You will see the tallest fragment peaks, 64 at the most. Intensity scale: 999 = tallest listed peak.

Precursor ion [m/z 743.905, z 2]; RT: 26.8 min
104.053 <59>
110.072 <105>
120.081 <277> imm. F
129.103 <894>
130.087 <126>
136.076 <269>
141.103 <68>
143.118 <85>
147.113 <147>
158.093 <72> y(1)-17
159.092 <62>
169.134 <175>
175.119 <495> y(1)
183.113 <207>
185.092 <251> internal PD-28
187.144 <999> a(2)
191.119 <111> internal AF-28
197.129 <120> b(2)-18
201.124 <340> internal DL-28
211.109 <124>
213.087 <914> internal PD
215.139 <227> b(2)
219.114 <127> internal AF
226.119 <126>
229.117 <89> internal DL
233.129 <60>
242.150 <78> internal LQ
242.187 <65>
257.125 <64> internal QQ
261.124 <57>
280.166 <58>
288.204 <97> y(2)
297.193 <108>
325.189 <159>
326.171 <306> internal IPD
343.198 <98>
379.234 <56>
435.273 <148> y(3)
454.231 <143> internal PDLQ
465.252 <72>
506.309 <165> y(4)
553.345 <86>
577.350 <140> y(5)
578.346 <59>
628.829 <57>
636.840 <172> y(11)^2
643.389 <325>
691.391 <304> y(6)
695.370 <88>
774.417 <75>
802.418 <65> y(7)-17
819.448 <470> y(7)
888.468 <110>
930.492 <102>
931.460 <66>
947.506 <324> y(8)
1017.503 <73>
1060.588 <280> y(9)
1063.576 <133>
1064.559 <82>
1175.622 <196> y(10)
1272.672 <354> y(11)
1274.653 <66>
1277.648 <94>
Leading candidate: TIPDLQQNAAFIR
Match confidence: 0.99
Elemental formula: C66H107N19O20
Intensity explained: 61%
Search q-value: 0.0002
Protein match: Inosine-5'-monophosphate dehydrogenase (guaB, A0A0K2G9X3)
Position in protein: 448-460
Neutral mass: 1485.795 Da

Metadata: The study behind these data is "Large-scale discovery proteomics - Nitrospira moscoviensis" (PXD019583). The sample is from Nitrospira moscoviensis. Recorded for this sample: strain: M-1; genome: NZ_CP011801.1; material: cells; medium: NOB mineral salts medium with nitrite; setting: membrane bioreactor, steady state; extract: membrane protein fraction (DDM solubilised). Cleaved with trypsin. Spectra from Q Exactive.